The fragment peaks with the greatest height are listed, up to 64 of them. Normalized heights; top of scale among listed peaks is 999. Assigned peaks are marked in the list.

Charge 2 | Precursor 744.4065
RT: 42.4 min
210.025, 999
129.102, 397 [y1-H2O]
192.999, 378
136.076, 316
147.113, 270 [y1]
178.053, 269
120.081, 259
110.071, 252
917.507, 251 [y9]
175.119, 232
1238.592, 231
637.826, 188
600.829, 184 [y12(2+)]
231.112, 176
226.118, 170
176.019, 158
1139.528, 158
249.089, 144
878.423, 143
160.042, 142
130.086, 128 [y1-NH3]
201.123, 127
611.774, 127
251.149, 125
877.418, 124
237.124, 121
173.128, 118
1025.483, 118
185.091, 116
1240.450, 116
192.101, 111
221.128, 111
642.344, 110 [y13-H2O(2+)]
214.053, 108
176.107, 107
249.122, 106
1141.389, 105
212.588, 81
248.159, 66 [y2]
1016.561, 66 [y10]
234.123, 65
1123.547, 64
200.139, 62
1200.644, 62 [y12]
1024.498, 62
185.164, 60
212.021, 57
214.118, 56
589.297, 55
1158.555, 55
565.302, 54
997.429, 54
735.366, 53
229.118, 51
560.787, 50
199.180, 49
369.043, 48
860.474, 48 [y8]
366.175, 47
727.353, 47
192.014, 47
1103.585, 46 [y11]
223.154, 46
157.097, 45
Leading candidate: VSTPSVGGSQNIITK
Match probability: 90%
Mods: none | Chemical formula: C63H110N18O23 | Theoretical neutral mass: 1486.7991 Da | Precursor error: -0.5 ppm | Share of listed intensity explained: 19% | Backbone bonds with an ion: 7 of 14 | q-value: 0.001 | Observed mass: 1486.798 Da | Order not fixed by the main ion series: V1-T3, G8-I13

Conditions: Digested with trypsin. Instrument of acquisition: Q Exactive HF.